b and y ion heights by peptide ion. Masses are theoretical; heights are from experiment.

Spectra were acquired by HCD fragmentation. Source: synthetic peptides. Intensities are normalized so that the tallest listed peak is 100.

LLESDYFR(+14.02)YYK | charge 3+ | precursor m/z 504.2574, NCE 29
147.113 [15] "y1";
227.175 [19] "b2";
310.176 [3] "y2";
477.248 [10] "y6++";
534.761 [7] "y7++";
578.277 [37] "y8++";
642.798 [100] "y9++";
699.340 [56] "y10++";
790.425 [11] "y5";
953.488 [10] "y6";
1068.515 [8] "y7";
1155.547 [14] "y8"

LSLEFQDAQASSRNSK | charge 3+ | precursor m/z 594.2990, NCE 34
147.113 [12] "y1";
201.123 [55] "b2";
234.145 [6] "y2";
314.207 [1] "b3";
339.680 [3] "y6++";
348.188 [8] "y3";
375.199 [2] "y7++";
439.228 [4] "y8++";
443.250 [5] "b4";
474.746 [18] "y9++";
504.289 [6] "y4";
532.260 [22] "y10++";
591.321 [14] "y5";
596.289 [29] "y11++";
669.823 [100] "y12++";
678.353 [48] "y6";
734.345 [58] "y13++";
749.390 [65] "y7";
774.376 [2] "b14++";
790.887 [38] "y14++";
833.404 [3] "b7";
834.403 [49] "y15++";
877.449 [41] "y8";
948.486 [42] "y9";
1063.513 [55] "y10";
1191.571 [18] "y11";
1338.640 [10] "y12";
1467.682 [2] "y13"

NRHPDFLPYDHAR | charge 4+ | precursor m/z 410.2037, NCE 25
175.119 [5] "y1";
192.111 [19] "y3++";
204.609 [8] "b3++";
246.156 [13] "y2";
249.625 [5] "y4++";
271.151 [16] "b2";
310.649 [21] "b5++";
331.156 [1] "y5++";
379.683 [52] "y6++";
383.215 [26] "y3";
384.183 [24] "b6++";
408.210 [61] "b3";
410.868 [100] "y10+++";
436.225 [9] "y7++";
440.725 [46] "b7++";
464.886 [2] "b11+++";
489.251 [6] "b8++";
498.242 [25] "y4";
509.759 [5] "y8++";
567.272 [7] "y9++";
570.783 [2] "b9++";
615.799 [2] "y10++";
620.290 [2] "b5";
628.296 [4] "b10++";
661.305 [8] "y5";
758.358 [24] "y6";
767.358 [4] "b6";
871.442 [1] "y7";
880.442 [5] "b7"

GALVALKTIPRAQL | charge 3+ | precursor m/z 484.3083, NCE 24
129.066 [10] "b2";
132.102 [4] "y1";
242.150 [23] "b3";
292.679 [11] "y5++";
341.218 [7] "b4";
377.745 [3] "b8++";
412.255 [3] "b5";
463.793 [6] "y8++";
520.335 [8] "y9++";
525.340 [4] "b6";
555.853 [68] "y10++";
584.352 [100] "y5";
596.382 [8] "b12++";
605.388 [87] "y11++";
653.434 [7] "b7";
660.411 [11] "b13++";
661.930 [63] "y12++";
697.436 [5] "y6";
754.482 [28] "b8";
798.483 [13] "y7";
926.578 [2] "y8"

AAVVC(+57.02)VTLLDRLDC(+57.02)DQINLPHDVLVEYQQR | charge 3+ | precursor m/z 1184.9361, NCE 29
242.150 [27] "b3";
341.218 [9] "b4";
501.249 [9] "b5";
594.299 [18] "y4";
643.828 [18] "y10++";
692.354 [100] "y11++";
723.342 [27] "y5";
748.896 [9] "y12++";
805.918 [18] "y13++";
822.410 [27] "y6";
915.448 [18] "b16++";
926.489 [27] "y15++";
935.495 [27] "y7";
1034.563 [27] "y8";
1064.018 [18] "y17++";
1085.553 [27] "b19++";
1149.590 [27] "y9";
1256.124 [18] "y20++";
1260.123 [18] "b22++";
1286.649 [9] "y10";
1383.702 [100] "y11";
1426.772 [18] "b13";
1477.245 [9] "y24++";
1606.795 [18] "y26++";
1610.828 [9] "y13";
1701.830 [18] "b15"

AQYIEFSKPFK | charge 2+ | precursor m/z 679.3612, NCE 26
147.113 [7] "y1";
200.103 [98] "b2";
294.181 [4] "y2";
363.166 [61] "b3";
391.234 [30] "y3";
476.250 [10] "b4";
519.329 [10] "y4";
579.813 [55] "y9++";
605.293 [7] "b5";
606.361 [16] "y5";
643.843 [12] "y10++";
752.361 [4] "b6";
753.429 [31] "y6";
839.393 [4] "b7";
882.472 [76] "y7";
967.488 [2] "b8";
995.556 [59] "y8";
1158.619 [100] "y9";
1211.609 [3] "b10"

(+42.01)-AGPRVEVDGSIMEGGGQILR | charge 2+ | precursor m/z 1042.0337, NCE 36
175.119 [45] "y1";
288.203 [7] "y2";
401.287 [4] "y3";
424.230 [11] "b4";
523.299 [4] "b5";
586.367 [3] "y5";
643.389 [3] "y6";
652.341 [19] "b6";
700.410 [35] "y7";
751.410 [7] "b7";
829.453 [5] "y8";
866.437 [100] "b8";
923.458 [5] "b9";
956.999 [4] "y18++";
960.493 [13] "y9";
985.510 [4] "y19++";
1010.490 [14] "b10";
1073.577 [5] "y10";
1123.574 [16] "b11";
1160.609 [5] "y11";
1217.631 [84] "y12";
1254.615 [9] "b12";
1332.658 [20] "y13";
1383.657 [11] "b13";
1431.726 [12] "y14";
1440.679 [4] "b14";
1554.722 [4] "b16";
1560.769 [8] "y15";
1659.837 [4] "y16";
1682.780 [3] "b17"

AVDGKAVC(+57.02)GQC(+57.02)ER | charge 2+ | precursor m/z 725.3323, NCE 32
171.113 [13] "b2";
175.119 [7] "y1";
286.140 [6] "b3";
304.162 [2] "y2";
343.161 [6] "b4";
464.192 [6] "y3";
471.256 [19] "b5";
542.293 [23] "b6";
554.255 [10] "y9++";
573.755 [2] "b11++";
582.766 [35] "y10++";
592.251 [2] "y4";
640.280 [37] "y11++";
641.362 [12] "b7";
649.272 [23] "y5";
689.814 [5] "y12++";
801.392 [2] "b8";
809.303 [70] "y6";
908.371 [60] "y7";
979.408 [100] "y8";
986.472 [1] "b10";
1107.503 [5] "y9";
1164.525 [8] "y10";
1279.552 [17] "y11"

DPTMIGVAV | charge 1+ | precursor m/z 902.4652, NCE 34
189.123 [9] "y2";
213.087 [10] "b2";
288.192 [2] "y3";
314.135 [100] "b3";
345.213 [2] "y4";
445.175 [63] "b4";
458.297 [5] "y5";
558.259 [35] "b5";
615.281 [65] "b6";
714.349 [22] "b7";
785.386 [6] "b8"

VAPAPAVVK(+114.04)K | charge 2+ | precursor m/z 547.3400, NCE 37
147.113 [3] "y1";
171.113 [12] "b2";
268.166 [26] "b3";
339.203 [4] "b4";
378.242 [100] "y6++";
389.251 [37] "y2";
413.761 [5] "y7++";
436.255 [5] "b5";
462.287 [6] "y8++";
488.319 [28] "y3";
587.388 [26] "y4";
658.425 [22] "y5";
755.477 [59] "y6";
826.515 [11] "y7";
923.567 [8] "y8"

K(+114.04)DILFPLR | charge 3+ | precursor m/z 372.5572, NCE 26
175.119 [18] "y1";
193.132 [16] "y3++";
266.666 [5] "y4++";
288.203 [9] "y2";
358.172 [21] "b2";
385.256 [100] "y3";
471.256 [50] "b3";
532.324 [64] "y4";
584.340 [30] "b4";
645.408 [17] "y5";
731.409 [1] "b5";
758.492 [2] "y6"

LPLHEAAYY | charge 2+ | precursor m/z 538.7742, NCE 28
182.081 [100] "y1";
211.144 [2] "b2";
331.187 [2] "b6++";
345.145 [36] "y2";
366.706 [6] "b7++";
448.237 [3] "b8++";
461.287 [4] "b4";
482.232 [5] "y8++";
590.330 [6] "b5";
661.367 [12] "b6";
732.404 [82] "b7";
866.404 [2] "y7";
895.467 [54] "b8";
963.457 [6] "y8"

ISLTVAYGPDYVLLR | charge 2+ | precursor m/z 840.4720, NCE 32
175.119 [13] "y1";
201.123 [23] "b2";
288.203 [3] "y2";
314.207 [6] "b3";
401.287 [4] "y3";
415.255 [10] "b4";
438.253 [3] "y7++";
500.355 [3] "y4";
514.324 [2] "b5";
548.295 [3] "y9++";
585.361 [2] "b6";
663.419 [30] "y5";
778.446 [2] "y6";
875.499 [34] "y7";
932.520 [100] "y8";
1095.583 [85] "y9";
1166.620 [100] "y10";
1265.689 [30] "y11";
1366.737 [18] "y12";
1479.821 [2] "y13";
1566.853 [2] "y14"

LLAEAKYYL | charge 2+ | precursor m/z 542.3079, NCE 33
132.102 [22] "y1";
227.175 [100] "b2";
295.165 [13] "y2";
298.213 [14] "b3";
329.184 [9] "y5++";
427.255 [5] "b4";
458.229 [6] "y3";
498.292 [6] "b5";
586.324 [25] "y4";
626.387 [4] "b6";
657.361 [42] "y5";
786.403 [24] "y6";
789.451 [16] "b7";
857.440 [88] "y7";
952.514 [8] "b8";
970.524 [16] "y8"